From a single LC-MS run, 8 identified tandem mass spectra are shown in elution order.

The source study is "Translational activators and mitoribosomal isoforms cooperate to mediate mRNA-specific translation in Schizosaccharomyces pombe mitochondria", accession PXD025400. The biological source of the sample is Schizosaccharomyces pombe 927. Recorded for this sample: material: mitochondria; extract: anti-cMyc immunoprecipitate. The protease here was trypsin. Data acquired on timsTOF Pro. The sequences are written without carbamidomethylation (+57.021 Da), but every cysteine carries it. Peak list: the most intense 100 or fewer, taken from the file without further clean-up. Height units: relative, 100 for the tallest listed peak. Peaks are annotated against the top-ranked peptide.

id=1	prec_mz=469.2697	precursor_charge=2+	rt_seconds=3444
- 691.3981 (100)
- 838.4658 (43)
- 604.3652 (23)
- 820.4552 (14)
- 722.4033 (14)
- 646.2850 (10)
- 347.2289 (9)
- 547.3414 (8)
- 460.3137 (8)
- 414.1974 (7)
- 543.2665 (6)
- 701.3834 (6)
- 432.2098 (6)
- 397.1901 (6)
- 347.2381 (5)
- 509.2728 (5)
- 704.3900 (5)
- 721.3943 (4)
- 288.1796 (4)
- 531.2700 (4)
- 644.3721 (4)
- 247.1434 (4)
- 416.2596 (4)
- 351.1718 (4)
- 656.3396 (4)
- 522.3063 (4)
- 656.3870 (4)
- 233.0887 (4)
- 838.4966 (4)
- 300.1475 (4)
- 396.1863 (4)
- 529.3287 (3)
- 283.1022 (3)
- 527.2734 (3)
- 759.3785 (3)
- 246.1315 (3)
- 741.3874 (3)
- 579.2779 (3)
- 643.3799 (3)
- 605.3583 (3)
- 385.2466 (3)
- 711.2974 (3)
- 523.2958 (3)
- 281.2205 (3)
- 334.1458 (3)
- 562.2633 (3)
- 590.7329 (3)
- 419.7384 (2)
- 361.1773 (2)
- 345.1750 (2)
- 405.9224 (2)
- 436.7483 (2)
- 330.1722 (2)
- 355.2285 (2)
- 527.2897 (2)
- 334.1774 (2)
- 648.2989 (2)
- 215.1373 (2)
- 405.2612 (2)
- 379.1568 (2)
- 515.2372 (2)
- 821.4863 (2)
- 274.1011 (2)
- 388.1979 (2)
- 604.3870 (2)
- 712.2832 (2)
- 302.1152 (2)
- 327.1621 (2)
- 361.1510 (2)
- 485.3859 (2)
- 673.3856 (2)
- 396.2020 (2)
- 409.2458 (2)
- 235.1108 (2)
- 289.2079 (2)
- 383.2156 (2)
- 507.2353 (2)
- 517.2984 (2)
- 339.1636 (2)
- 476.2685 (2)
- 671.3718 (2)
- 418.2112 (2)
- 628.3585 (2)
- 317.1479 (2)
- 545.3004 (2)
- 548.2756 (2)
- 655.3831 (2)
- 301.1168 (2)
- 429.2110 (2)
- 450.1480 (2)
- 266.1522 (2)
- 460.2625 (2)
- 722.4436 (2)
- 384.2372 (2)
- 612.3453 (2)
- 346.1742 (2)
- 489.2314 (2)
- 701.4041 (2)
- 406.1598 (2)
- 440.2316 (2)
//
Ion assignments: 347.2289 -> y3 +SLK; 460.3137 -> y4 +L; 547.3414 -> y5 +S; 604.3652 -> y6 +G; 691.3981 -> y7 +S; 838.4658 -> y8 +F; 419.7384 -> y8(2+); 247.1434 -> b2 +VF; 334.1774 -> b3 +S; 529.3287 -> y5-18; 673.3856 -> y7-18; 820.4552 -> y8-18; 460.2625 -> precursor-18(2+); 345.1750 -> internal SGSL
Best candidate: VFSGSLSLK
Match confidence: very high, 99%
Next best: n/a
Chemical formula: C43H72N10O13
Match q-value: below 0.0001
From protein: Long-chain-fatty-acid--CoA ligase 2 (lcf2, Q9P7D7)

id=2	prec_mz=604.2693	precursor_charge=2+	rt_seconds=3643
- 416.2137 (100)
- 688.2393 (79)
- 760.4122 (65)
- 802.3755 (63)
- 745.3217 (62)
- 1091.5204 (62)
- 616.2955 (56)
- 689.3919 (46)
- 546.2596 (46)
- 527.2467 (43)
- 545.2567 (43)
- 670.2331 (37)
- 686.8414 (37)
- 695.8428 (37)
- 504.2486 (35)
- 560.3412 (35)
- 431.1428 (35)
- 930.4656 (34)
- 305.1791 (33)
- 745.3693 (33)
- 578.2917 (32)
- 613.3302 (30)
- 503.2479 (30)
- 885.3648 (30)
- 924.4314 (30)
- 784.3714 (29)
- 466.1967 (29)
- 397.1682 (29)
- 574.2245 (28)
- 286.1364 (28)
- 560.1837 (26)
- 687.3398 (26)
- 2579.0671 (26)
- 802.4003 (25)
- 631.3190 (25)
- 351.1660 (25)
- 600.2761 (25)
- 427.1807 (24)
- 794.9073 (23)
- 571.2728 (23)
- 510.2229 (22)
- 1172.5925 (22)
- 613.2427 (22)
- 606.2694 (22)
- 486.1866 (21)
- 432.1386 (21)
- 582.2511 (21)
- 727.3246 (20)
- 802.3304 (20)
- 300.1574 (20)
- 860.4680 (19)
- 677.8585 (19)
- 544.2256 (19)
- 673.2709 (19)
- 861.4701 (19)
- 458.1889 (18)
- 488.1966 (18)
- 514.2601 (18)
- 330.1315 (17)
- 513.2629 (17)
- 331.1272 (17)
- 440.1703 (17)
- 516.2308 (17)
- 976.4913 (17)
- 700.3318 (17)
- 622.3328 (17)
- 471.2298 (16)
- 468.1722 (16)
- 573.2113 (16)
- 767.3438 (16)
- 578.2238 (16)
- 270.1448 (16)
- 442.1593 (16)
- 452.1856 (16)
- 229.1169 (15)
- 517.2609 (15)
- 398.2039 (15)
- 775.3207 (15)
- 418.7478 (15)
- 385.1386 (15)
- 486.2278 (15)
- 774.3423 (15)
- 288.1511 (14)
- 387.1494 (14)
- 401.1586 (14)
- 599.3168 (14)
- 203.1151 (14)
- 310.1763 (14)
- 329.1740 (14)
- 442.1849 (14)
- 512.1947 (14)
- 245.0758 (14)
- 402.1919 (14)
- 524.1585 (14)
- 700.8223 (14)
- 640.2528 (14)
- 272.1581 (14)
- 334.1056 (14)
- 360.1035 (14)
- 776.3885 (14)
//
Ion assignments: 288.1511 -> b3 +SSI; 416.2137 -> b4 +Q; 545.2567 -> b5 +E; 616.2955 -> b6 +A; 745.3217 -> b7 +E; 574.2245 -> y5-18; 270.1448 -> b3-18; 398.2039 -> b4-18; 527.2467 -> b5-18; 727.3246 -> b7-18; 517.2609 -> a5
Best candidate: SSIQEAEDDLT
Match confidence: very high, 98%
Next best: n/a
Chemical formula: C48H78N12O24
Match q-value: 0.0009
From protein: Probable vesicular-fusion protein sec17 homolog (sec17, Q9P4X4)

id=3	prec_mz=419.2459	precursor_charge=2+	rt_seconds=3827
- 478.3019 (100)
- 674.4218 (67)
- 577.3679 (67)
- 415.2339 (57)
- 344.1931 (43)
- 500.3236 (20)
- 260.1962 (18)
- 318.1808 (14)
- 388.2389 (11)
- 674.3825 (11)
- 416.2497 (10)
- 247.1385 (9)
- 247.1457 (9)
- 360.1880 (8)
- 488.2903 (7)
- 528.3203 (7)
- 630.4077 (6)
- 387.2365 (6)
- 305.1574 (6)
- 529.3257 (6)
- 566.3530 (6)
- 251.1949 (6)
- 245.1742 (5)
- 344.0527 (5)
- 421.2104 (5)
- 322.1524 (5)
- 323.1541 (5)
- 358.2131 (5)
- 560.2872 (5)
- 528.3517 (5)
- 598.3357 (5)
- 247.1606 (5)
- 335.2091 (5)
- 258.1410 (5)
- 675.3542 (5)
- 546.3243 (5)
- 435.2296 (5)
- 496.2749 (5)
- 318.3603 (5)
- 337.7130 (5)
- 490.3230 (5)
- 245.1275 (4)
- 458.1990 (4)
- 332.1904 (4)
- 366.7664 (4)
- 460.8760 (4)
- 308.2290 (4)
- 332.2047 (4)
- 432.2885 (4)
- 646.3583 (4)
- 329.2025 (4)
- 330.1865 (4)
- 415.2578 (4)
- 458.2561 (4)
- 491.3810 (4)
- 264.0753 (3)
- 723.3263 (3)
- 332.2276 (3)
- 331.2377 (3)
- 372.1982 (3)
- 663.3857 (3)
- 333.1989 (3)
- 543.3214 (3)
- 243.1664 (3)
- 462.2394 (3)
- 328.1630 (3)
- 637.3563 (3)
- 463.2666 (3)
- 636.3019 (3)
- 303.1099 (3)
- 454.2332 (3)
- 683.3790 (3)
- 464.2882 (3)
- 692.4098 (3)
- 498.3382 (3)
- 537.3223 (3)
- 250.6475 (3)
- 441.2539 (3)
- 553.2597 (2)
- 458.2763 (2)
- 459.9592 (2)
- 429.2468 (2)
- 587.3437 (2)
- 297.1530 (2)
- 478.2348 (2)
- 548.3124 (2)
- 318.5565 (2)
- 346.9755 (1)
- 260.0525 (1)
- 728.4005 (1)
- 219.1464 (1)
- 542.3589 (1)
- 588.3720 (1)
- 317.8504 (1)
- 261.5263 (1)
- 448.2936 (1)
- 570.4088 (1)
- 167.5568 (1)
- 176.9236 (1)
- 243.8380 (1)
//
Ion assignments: 260.1962 -> y2 +LK; 331.2377 -> y3 +A; 478.3019 -> y4 +F; 577.3679 -> y5 +V; 674.4218 -> y6 +P; 337.7130 -> y6(2+); 360.1880 -> b3 +YPV; 243.1664 -> y2-17; 329.2025 -> y6-17(2+); 560.2872 -> b5-18; 332.1904 -> a3; 318.1808 -> internal VFA; 344.1931 -> internal PVF; 415.2339 -> internal PVFA; 528.3203 -> internal PVFAL
Best candidate: YPVFALK
Match confidence: very high, 99%
Next best: n/a
Chemical formula: C43H64N8O9
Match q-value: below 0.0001
From protein: Siderophore iron transporter 2 (str2, O94607)

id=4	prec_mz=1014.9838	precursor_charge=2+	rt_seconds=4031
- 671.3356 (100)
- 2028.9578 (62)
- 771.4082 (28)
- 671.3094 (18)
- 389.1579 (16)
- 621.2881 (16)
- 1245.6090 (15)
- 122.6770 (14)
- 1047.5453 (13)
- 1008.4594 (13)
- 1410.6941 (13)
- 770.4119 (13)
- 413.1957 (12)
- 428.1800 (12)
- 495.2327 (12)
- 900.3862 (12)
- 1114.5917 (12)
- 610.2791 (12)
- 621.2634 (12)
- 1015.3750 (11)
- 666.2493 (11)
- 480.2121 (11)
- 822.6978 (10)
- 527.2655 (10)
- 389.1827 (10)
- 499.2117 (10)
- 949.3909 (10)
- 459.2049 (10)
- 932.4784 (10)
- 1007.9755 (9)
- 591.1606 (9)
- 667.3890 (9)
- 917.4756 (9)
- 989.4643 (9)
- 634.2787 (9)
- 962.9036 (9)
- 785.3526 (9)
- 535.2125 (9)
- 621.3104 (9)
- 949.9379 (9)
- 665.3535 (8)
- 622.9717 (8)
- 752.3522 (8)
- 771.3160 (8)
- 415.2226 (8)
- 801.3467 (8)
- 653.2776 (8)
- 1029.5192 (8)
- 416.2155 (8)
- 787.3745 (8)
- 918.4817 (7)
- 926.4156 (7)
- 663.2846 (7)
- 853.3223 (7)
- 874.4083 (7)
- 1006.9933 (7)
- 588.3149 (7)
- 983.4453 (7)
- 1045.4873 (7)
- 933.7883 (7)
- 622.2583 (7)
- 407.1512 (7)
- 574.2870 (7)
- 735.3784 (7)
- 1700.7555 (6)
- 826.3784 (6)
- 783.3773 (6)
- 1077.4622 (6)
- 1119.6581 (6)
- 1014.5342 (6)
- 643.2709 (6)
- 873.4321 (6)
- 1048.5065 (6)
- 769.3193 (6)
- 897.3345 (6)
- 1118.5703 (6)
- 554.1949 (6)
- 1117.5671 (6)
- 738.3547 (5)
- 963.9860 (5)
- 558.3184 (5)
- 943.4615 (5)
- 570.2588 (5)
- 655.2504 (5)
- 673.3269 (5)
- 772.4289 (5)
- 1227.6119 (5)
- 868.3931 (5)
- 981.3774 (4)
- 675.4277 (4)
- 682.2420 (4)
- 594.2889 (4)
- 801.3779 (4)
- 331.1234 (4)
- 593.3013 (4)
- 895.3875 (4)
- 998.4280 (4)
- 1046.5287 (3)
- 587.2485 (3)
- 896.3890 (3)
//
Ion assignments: 416.2155 -> y4; 574.2870 -> y6 +AS; 671.3356 -> y7 +P; 770.4119 -> y8 +V; 917.4756 -> y9 +F; 1046.5287 -> y10 +E; 1117.5671 -> y11 +A; 1245.6090 -> y12 +Q; 621.2881 -> b5; 983.4453 -> b8 +YQA; 1227.6119 -> y12-18; 949.9379 -> y17-17(2+); 895.3875 -> b7-17; 2028.9578 -> precursor; 331.1234 -> internal ASGD; 428.1800 -> internal PASGD; 896.3890 -> b7-17+i; 918.4817 -> y9+i; 1118.5703 -> y11+i
Best candidate: ITENYYQAEFVPASGDPK
Match confidence: very high, 99%
Next best: n/a
Chemical formula: C92H133N21O31
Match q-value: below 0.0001
From protein: Uncharacterized protein C4H3.03c (SPAC4H3.03c, Q10211)

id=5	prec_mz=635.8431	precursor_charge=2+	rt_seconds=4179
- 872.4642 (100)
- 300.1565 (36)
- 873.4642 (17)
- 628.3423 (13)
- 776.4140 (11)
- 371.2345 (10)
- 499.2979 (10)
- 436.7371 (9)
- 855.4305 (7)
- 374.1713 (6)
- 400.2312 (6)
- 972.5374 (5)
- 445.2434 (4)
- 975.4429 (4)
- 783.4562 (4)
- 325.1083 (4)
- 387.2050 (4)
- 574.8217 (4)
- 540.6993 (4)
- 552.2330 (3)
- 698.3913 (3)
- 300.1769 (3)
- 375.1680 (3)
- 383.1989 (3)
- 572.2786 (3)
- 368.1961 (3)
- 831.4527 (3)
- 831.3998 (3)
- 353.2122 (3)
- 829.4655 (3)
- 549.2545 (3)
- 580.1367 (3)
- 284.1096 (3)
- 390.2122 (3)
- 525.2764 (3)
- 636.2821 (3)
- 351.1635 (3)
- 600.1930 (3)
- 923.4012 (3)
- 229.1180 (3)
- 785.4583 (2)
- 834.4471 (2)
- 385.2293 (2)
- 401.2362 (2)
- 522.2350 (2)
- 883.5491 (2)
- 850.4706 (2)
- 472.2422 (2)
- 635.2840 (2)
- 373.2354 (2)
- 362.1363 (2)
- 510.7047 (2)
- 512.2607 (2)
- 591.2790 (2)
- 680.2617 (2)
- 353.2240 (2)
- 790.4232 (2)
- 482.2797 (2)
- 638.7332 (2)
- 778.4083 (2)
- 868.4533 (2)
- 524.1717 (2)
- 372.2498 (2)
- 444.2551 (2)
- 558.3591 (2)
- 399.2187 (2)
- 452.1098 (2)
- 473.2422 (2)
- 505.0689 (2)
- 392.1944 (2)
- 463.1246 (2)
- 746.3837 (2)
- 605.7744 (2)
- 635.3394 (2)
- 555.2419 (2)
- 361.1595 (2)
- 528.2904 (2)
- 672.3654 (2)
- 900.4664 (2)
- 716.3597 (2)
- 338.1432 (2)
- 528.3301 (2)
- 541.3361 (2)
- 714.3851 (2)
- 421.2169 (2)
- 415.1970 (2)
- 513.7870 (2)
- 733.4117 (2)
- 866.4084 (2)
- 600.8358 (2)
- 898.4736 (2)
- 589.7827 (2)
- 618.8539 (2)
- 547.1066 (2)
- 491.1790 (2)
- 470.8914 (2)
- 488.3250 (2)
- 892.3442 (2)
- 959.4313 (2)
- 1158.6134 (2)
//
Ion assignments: 400.2312 -> y3 +PQR; 499.2979 -> y4 +V; 628.3423 -> y5 +E; 872.4642 -> y7 +PF; 436.7371 -> y7(2+); 229.1180 -> b2 +ID; 300.1565 -> b3 +A; 399.2187 -> b4 +V; 383.1989 -> y3-17; 482.2797 -> y4-17; 855.4305 -> y7-17; 374.1713 -> internal PFE; 473.2422 -> internal VPFE; 401.2362 -> y3+i; 873.4642 -> y7+i
Best candidate: IDAVPFEVPQR
Match confidence: very high, 99%
Next best: n/a
Chemical formula: C58H91N15O17
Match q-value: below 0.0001
From protein: Protein sts5 (sts5, O74454)

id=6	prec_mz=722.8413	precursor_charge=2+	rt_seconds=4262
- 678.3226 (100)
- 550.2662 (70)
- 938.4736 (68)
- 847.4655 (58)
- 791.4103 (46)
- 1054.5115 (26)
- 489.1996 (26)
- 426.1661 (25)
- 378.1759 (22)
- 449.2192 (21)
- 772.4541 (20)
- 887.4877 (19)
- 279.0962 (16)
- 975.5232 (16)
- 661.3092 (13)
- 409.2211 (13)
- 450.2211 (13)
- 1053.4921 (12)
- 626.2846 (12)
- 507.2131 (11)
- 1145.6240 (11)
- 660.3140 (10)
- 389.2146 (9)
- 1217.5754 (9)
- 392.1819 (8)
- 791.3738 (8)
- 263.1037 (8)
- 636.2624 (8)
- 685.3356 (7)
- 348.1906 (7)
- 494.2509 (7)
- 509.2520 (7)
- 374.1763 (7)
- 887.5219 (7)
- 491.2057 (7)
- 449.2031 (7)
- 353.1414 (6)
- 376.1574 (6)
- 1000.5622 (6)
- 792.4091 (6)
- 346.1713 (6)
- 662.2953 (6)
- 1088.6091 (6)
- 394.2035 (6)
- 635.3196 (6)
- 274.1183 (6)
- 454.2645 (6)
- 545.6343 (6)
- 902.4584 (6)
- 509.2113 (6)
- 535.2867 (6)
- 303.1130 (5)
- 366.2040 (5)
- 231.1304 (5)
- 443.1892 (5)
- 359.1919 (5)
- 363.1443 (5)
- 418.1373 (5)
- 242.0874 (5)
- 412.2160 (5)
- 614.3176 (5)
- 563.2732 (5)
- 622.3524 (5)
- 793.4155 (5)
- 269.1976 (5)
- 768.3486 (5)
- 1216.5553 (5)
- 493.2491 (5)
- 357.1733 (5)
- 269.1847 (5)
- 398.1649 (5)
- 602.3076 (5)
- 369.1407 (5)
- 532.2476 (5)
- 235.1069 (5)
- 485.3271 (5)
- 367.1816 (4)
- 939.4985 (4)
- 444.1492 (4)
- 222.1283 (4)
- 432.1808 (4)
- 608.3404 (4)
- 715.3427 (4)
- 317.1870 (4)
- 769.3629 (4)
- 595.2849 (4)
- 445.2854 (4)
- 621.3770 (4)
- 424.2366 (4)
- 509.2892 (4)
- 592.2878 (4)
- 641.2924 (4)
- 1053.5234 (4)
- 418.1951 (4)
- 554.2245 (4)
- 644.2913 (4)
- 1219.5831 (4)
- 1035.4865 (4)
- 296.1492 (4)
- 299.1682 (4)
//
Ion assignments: 378.1759 -> y3 +CAK; 449.2192 -> y4 +A; 550.2662 -> y5 +T; 678.3226 -> y6 +Q; 791.4103 -> y7 +L; 938.4736 -> y8 +F; 1053.4921 -> y9 +D; 1216.5553 -> y10 +Y; 392.1819 -> b3 +EVY; 507.2131 -> b4 +D; 532.2476 -> y5-18; 660.3140 -> y6-18; 661.3092 -> y6-17; 1035.4865 -> y9-18; 374.1763 -> b3-18; 489.1996 -> b4-18; 636.2624 -> b5-18; 235.1069 -> internal DF-28; 263.1037 -> internal DF; 279.0962 -> internal YD; 303.1130 -> internal ACA; 426.1661 -> internal YDF; 450.2211 -> y4+i; 792.4091 -> y7+i; 793.4155 -> y7+2i
Best candidate: EVYDFLQTACAK
Match confidence: very high, 99%
Next best: n/a
Chemical formula: C64H97N15O21S
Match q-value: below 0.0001
From protein: Aconitate hydratase, mitochondrial (SPAC24C9.06c, O13966)

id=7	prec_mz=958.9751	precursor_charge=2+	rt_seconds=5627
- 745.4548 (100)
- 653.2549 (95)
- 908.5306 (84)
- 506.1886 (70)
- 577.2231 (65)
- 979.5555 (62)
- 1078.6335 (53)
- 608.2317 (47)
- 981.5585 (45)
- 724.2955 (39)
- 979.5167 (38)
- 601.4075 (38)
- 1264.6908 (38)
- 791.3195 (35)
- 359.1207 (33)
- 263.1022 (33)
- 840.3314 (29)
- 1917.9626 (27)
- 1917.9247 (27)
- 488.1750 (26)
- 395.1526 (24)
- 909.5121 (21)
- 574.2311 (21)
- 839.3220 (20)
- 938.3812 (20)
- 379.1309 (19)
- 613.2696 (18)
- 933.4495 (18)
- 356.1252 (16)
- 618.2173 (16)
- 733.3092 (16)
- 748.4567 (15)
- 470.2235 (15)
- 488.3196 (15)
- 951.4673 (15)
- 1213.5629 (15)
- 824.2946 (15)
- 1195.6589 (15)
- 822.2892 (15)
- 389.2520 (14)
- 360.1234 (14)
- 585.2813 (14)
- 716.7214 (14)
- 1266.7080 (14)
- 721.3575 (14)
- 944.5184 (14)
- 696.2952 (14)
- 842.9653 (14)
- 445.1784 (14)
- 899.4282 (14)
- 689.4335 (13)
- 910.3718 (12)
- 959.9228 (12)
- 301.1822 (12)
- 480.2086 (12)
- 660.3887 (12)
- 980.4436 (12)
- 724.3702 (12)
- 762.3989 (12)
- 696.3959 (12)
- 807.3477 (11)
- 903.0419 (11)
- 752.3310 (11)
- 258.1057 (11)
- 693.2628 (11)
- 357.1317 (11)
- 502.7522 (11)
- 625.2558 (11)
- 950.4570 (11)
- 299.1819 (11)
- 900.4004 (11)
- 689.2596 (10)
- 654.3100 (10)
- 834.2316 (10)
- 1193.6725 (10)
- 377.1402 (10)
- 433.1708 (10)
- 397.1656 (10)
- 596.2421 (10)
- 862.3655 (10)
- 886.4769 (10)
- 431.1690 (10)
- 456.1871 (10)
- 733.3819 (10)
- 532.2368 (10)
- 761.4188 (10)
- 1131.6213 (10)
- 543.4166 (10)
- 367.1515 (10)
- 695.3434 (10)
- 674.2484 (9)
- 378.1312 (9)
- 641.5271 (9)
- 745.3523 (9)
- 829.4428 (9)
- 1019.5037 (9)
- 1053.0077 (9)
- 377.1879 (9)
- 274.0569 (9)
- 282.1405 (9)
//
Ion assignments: 389.2520 -> y3 +TIR; 488.3196 -> y4 +V; 601.4075 -> y5 +L; 745.4548 -> y7 +GS; 908.5306 -> y8 +Y; 979.5555 -> y9 +A; 1078.6335 -> y10 +V; 1193.6725 -> y11 +D; 1264.6908 -> y12 +A; 263.1022 -> b2 +FD; 378.1312 -> b3 +D; 506.1886 -> b4 +Q; 653.2549 -> b5 +F; 724.2955 -> b6 +A; 839.3220 -> b7 +D; 938.3812 -> b8 +V; 761.4188 -> y14-18(2+); 488.1750 -> b4-18; 822.2892 -> b7-17; 696.2952 -> a6; 950.4570 -> precursor-17(2+); 359.1207 -> internal DDQ; 360.1234 -> internal DDQ+i
Best candidate: FDDQFADVAYGSLVTIR
Match confidence: very high, 99%
Next best: n/a
Chemical formula: C87H129N21O28
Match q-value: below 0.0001
From protein: Dolichyl-phosphate-mannose--protein mannosyltransferase 1 (ogm1, O13898)

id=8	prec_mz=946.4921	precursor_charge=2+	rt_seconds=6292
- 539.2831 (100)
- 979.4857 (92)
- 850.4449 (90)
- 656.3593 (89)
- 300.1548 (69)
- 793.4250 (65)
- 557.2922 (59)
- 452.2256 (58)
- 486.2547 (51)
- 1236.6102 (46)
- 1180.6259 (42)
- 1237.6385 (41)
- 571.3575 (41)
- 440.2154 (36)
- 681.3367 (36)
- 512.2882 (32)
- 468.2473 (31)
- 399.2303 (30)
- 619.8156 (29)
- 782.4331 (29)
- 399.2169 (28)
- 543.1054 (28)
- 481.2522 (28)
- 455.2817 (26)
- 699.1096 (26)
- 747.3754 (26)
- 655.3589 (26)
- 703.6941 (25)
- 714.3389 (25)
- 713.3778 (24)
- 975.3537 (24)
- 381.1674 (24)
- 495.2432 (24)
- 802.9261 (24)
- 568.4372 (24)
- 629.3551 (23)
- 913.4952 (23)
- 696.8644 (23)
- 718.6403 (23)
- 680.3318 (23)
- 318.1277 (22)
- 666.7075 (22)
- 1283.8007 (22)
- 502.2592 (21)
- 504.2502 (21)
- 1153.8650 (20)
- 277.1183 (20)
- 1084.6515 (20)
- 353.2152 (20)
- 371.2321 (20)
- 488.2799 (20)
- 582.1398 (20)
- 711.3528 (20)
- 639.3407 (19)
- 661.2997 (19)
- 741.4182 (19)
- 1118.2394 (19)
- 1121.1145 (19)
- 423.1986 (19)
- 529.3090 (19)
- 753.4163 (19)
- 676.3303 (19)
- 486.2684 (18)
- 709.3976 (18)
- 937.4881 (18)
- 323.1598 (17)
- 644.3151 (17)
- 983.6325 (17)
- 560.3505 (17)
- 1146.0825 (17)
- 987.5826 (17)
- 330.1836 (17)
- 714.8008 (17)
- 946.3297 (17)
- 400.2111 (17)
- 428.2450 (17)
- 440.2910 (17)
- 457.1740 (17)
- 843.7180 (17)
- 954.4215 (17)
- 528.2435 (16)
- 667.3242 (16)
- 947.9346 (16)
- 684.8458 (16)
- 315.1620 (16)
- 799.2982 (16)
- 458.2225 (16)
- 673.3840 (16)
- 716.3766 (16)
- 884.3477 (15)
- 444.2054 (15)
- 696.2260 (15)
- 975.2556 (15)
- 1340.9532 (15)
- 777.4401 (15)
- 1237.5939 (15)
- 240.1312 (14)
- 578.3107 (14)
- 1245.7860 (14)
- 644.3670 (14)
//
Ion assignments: 452.2256 -> y3 +YNR; 680.3318 -> y5 +LD; 793.4250 -> y6 +L; 850.4449 -> y7 +G; 979.4857 -> y8 +E; 1236.6102 -> y11 +GSI; 747.3754 -> y14(2+) +SAV; 300.1548 -> b3 +DIA; 399.2303 -> b4 +V; 486.2547 -> b5 +S; 557.2922 -> b6 +A; 656.3593 -> b7 +V; 713.3778 -> b8 +G; 913.4952 -> b10 +SI; 468.2473 -> b5-18; 539.2831 -> b6-18; 937.4881 -> precursor-18(2+)
Best candidate: DIAVSAVGSIEGLLDYNR
Match confidence: very high, 99%
Next best: n/a
Chemical formula: C82H134N22O29
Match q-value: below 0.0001
From protein: Probable mitochondrial-processing peptidase subunit beta (qcr1, Q9P7X1)